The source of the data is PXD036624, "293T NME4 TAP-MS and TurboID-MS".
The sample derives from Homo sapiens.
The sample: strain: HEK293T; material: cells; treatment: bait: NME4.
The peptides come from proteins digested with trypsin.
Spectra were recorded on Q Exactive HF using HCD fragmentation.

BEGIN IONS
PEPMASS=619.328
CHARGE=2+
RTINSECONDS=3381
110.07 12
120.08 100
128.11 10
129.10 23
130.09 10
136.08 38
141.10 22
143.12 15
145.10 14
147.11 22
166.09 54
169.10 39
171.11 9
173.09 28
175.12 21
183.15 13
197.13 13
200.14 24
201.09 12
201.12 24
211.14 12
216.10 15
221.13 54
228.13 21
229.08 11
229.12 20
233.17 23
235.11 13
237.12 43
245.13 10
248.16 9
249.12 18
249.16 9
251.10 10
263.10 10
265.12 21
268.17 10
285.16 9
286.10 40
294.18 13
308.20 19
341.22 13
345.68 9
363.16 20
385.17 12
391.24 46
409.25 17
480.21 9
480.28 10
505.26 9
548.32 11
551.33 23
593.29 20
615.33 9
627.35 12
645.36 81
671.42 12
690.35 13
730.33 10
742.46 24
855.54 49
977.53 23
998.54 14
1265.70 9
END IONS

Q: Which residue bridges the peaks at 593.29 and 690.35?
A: That is a gap of 97.06, so it matches proline (P) (residue mass 97.05).

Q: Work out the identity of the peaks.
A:
166.09  y1 +F
237.12  y2 +A
548.32  y5 +PLT
645.36  y6 +P
265.12  b2 +YT
480.21  b4 +SQ
593.29  b5 +L
690.35  b6 +P
627.35  y6-H2O
308.20  int. LPP
409.25  int. PPLT
480.28  int. PPLTA
120.08  imm(F)
136.08  imm(Y)

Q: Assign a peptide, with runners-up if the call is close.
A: YTSQLPPLTAF
Confidence: 0.99